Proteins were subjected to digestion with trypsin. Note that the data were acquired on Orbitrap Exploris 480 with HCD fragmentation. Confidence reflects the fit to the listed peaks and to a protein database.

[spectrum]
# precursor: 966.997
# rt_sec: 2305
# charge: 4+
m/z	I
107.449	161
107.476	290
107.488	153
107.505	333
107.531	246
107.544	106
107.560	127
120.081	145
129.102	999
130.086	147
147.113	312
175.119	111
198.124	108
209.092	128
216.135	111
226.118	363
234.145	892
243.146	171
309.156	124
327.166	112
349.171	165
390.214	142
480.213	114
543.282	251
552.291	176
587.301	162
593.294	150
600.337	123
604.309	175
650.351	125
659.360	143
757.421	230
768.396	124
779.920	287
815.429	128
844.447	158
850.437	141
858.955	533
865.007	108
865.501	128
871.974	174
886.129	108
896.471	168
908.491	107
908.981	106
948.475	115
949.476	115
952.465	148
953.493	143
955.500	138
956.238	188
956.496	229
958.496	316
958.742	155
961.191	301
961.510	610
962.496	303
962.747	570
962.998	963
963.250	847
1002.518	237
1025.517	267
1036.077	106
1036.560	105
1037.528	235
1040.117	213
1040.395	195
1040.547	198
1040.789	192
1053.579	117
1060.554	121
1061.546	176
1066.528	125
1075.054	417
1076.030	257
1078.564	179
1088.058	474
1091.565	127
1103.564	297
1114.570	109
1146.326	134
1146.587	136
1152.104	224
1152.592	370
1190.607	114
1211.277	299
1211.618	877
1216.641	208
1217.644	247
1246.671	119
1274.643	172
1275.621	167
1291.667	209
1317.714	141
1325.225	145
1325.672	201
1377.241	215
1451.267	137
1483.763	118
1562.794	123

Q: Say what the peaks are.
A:
147.113  y1
234.145  y2
349.171  y3
480.213  y4
593.294  y5
1078.564  y9
1291.667  y11
858.955  y15++
908.491  y16++
1037.528  y18++
1088.058  y19++
1152.104  y20++
768.396  y20+++
1274.643  y22++
1146.587  y31+++
757.421  b7
844.447  b8
1002.518  b10
1103.564  b11
552.291  b11++
1216.641  b12
1317.714  b13
659.360  b13++
1562.794  b15
896.471  b17++
1025.517  b19++
1075.054  b20++
1091.565  b30+++
1211.277  b33+++
129.102  y1-H2O
130.086  y1-NH3
216.135  y2-H2O
1060.554  y9-H2O
1061.546  y9-NH3
850.437  y15-NH3++
543.282  b11-H2O++
650.351  b13-H2O++
952.465  b18-NH3++
1066.528  b20-NH3++
1114.570  b21-H2O++
962.496  precursor-H2O++++
962.747  precursor-NH3++++
198.124  internal-PQ-CO
226.118  internal-PQ
309.156  internal-PQT-H2O
327.166  internal-PQT
962.998  precursor-NH3++++ isotope
963.250  precursor-NH3++++ 2nd isotope
1211.618  b33+++ isotope
1217.644  b12 isotope

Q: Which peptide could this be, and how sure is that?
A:
* SLRAETVSSATLTNMKTEEVPQTVNVITRDLMDSK (almost certain)